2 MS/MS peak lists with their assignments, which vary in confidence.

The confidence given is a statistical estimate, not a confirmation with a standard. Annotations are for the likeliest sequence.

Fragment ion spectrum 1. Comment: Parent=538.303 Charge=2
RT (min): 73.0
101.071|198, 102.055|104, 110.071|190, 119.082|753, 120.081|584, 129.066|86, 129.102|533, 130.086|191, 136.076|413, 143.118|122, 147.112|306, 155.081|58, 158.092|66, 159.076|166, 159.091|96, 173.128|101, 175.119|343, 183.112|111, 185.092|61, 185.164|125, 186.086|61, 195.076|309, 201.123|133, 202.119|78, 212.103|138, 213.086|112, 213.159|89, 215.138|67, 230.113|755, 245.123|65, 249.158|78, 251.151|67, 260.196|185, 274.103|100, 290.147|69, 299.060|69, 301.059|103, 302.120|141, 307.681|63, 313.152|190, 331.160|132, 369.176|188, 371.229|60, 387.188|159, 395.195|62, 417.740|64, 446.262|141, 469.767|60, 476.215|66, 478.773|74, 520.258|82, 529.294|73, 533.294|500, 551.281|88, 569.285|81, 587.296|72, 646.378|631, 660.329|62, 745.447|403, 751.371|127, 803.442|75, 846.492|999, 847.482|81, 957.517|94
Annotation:
147.112,y1
260.196,y2
446.262,y3
533.294,y4
646.378,y5
745.447,y6
846.492,y7
230.113,b2
331.160,b3
129.102,y1-H2O
130.086,y1-NH3
957.517,y8-NH3
478.773,y8-H2O²⁺
212.103,b2-H2O
213.086,b2-NH3
313.152,b3-H2O
202.119,a2
529.294,p-H2O²⁺
173.128,TV-CO internal
183.112,TV-H2O internal
185.164,VL-CO internal
201.123,TV internal
213.159,VL internal
274.103,SE[Carbamidomethyl] internal
369.176,LSE[Carbamidomethyl]-H2O internal
387.188,LSE[Carbamidomethyl] internal
101.071,Imm-Q
Putative peptide: TQTVLSE[Carbamidomethyl]LK
Probability correct: 0.90

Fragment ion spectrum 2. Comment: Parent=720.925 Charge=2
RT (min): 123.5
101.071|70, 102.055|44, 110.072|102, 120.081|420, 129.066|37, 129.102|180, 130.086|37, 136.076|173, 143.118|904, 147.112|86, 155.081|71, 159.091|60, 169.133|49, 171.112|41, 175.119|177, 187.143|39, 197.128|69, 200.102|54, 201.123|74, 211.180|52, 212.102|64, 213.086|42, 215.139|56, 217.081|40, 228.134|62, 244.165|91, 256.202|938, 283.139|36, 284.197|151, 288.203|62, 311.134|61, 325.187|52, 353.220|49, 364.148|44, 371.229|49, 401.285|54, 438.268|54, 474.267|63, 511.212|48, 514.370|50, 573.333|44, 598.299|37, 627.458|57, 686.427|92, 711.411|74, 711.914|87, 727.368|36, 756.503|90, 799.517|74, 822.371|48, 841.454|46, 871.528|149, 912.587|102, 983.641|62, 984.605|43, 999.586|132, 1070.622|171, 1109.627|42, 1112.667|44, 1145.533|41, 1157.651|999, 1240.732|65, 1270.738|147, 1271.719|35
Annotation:
175.119,y1
288.203,y2
401.285,y3
514.370,y4
627.458,y5
756.503,y6
871.528,y7
999.586,y8
1070.622,y9
1157.651,y10
1270.738,y11
171.112,b1
284.197,b2
371.229,b3
353.220,b3-H2O
143.118,a1
256.202,a2
711.914,p-H2O²⁺
200.102,AQ internal
201.123,LS internal
101.071,Imm-Q
102.055,Imm-E
Putative peptide: [Carbamidomethyl]-LLSAQDEILLLR
Probability correct: 0.80
Not ruled out: something unlisted [0.20]

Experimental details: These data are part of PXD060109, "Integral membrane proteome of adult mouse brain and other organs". The specimen is from Mus musculus. The sample: genotype: wild type; material: bladder; extract: integral membrane fraction (carbonate-extracted); time: adult. Enzyme: trypsin.